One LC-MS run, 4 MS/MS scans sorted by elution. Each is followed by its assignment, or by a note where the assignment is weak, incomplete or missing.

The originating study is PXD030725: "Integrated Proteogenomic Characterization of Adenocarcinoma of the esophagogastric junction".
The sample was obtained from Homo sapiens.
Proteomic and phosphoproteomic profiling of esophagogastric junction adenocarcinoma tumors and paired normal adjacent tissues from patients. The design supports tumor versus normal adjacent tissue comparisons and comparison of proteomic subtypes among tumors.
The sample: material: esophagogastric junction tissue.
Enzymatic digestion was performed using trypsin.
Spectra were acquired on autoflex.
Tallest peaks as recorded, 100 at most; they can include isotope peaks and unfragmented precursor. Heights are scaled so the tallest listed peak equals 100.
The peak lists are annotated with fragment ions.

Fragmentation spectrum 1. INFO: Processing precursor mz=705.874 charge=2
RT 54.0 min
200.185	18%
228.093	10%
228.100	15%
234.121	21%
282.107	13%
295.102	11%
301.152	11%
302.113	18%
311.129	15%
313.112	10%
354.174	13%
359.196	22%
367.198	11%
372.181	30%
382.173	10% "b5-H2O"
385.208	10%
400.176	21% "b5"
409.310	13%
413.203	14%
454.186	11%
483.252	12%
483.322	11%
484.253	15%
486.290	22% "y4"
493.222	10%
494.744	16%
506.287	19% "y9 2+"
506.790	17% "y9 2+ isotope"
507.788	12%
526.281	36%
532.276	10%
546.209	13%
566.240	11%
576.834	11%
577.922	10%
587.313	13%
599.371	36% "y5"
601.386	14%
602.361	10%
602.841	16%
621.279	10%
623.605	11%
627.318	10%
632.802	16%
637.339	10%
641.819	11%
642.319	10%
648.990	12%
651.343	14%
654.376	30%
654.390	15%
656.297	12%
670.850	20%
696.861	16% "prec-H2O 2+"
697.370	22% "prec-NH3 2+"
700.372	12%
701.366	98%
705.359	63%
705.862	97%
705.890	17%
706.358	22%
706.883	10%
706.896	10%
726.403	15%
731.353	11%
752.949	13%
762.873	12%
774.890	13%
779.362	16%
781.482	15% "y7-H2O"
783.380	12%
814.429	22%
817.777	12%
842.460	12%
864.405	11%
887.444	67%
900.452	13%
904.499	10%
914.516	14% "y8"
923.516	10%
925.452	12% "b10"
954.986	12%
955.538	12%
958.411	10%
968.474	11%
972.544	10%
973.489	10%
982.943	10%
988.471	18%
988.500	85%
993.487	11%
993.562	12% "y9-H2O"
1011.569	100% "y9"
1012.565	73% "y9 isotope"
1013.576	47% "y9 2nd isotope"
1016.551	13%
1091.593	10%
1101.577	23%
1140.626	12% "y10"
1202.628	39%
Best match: AAGAEPDSILKPEL
Chance of being right: 85%
Modified residues: none | Neutral mass: 1409.733 Da | Specificity: one end was not made by the enzyme

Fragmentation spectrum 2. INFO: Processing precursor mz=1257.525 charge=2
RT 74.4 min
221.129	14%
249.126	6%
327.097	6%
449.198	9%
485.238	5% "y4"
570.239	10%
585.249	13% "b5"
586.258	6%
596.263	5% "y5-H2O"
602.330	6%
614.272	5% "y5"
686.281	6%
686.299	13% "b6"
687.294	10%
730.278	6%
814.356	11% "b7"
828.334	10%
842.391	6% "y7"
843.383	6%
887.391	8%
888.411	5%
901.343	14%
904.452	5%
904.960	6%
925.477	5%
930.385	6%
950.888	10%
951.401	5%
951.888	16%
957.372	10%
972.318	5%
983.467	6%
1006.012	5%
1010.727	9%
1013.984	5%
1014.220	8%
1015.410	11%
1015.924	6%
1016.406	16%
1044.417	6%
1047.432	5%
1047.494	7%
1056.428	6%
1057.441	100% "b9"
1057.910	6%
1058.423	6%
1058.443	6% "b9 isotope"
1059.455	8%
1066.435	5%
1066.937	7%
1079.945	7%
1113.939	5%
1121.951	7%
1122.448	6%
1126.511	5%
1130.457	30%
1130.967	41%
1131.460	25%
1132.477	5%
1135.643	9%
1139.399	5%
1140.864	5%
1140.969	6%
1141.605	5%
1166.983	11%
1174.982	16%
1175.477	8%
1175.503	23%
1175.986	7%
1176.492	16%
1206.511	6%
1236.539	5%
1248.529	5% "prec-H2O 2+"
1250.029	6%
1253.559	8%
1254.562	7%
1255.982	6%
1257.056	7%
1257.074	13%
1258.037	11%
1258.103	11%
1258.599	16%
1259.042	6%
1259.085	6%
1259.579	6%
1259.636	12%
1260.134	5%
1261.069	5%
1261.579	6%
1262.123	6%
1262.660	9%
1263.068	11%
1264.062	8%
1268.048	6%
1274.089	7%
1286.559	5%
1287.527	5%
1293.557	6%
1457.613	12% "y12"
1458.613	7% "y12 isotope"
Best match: PEETQTQDQPMEEEEVETFAF
Chance of being right: 90%
Modified residues: none | Neutral mass: 2513.035 Da | Specificity: one end was not made by the enzyme

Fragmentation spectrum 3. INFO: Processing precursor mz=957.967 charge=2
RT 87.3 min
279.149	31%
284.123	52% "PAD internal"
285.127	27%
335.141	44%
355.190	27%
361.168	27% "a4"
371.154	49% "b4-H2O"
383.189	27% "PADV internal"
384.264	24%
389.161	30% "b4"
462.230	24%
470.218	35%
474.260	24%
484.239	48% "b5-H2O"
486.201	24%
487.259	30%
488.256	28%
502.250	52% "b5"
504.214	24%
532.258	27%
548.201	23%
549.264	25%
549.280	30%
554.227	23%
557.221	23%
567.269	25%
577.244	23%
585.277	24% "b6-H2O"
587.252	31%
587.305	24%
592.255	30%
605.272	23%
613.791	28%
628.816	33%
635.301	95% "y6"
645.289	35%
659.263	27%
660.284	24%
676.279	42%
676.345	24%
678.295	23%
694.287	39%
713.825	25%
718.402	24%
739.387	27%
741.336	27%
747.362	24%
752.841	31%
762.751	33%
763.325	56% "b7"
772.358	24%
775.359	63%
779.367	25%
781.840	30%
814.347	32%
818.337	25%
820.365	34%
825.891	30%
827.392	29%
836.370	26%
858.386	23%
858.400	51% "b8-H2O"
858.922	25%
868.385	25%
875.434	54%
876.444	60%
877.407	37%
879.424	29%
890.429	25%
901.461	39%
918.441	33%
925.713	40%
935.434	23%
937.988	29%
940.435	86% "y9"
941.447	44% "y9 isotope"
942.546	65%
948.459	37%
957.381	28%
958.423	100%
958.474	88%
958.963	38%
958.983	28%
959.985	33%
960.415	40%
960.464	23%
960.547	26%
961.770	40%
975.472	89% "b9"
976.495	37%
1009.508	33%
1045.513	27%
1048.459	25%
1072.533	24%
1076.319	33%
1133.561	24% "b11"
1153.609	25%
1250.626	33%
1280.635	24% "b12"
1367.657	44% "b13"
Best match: ESATITC[Carbamidomethyl]LVTGFSPADVF
Chance of being right: 80%
Neutral mass: 1913.919 Da

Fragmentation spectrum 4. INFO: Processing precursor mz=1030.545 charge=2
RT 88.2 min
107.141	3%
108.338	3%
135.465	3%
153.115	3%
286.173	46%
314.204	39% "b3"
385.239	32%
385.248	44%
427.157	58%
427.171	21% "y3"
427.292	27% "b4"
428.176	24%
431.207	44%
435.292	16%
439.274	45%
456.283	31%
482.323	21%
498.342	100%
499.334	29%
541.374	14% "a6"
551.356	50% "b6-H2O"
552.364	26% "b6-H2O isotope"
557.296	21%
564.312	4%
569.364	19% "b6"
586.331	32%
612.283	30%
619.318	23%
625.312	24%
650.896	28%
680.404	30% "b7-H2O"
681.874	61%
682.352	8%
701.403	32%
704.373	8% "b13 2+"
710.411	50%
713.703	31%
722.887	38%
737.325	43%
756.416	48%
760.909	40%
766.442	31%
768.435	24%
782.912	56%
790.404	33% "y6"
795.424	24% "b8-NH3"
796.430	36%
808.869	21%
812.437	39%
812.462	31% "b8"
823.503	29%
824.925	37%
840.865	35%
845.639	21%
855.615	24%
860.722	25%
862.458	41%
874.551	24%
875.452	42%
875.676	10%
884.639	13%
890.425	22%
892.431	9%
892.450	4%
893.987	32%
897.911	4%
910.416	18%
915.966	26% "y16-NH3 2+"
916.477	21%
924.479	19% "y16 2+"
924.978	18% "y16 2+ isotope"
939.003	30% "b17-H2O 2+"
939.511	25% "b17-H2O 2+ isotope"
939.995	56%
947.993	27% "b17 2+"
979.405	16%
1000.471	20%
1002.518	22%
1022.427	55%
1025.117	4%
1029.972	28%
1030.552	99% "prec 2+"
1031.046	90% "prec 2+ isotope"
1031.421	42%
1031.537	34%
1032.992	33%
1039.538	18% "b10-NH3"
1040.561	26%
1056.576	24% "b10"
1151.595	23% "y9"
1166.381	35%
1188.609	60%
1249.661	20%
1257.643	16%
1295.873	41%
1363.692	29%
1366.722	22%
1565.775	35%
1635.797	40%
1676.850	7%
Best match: VLTLAAENPFLTHLIC[Carbamidomethyl]TF
Chance of being right: 99%
Modified residues: carbamidomethylation on C16 | Neutral mass: 2059.075 Da | Specificity: one end was not made by the enzyme